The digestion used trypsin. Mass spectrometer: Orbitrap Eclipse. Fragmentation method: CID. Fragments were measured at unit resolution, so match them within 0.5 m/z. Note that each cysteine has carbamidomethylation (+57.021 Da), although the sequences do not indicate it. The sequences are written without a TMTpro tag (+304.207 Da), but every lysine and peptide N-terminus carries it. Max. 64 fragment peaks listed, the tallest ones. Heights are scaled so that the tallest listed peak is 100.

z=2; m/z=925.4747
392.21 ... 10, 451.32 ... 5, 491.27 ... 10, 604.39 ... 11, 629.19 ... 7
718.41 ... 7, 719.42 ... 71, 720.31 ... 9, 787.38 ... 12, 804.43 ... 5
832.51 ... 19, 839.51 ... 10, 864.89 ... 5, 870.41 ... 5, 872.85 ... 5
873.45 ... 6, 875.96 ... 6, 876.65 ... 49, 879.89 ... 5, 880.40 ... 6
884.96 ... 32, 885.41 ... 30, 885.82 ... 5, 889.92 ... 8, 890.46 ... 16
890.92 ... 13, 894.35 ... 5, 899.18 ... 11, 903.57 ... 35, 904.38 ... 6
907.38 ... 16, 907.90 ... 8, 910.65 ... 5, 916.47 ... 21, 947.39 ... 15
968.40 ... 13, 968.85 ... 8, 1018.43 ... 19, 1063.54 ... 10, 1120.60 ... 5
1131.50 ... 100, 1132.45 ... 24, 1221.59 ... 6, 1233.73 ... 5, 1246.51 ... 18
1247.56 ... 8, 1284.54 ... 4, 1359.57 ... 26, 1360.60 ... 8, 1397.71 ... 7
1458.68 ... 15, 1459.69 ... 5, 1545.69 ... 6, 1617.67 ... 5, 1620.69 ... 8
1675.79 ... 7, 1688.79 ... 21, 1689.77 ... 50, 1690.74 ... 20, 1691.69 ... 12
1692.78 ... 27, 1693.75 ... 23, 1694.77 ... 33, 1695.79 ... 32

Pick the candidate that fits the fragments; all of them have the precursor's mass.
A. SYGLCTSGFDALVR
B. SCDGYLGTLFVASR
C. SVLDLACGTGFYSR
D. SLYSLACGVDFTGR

C, namely SVLDLACGTGFYSR.

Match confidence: very strong
What each peak is: 392.21 b1, 491.27 b2, 604.39 b3, 629.19 y5, 719.42 b4, 720.31 b4 isotope, 787.38 y7, 804.43 a5, 832.51 b5, 885.41 b6-H2O, 903.57 b6, 904.38 b6 isotope, 916.47 precursor-H2O 2+, 947.39 y8, 1018.43 y9, 1063.54 b7, 1120.60 b8, 1131.50 y10, 1132.45 y10 isotope, 1221.59 b9, 1246.51 y11, 1247.56 y11 isotope, 1359.57 y12, 1360.60 y12 isotope, 1397.71 a11, 1458.68 y13, 1459.69 y13 isotope, 1675.79 b13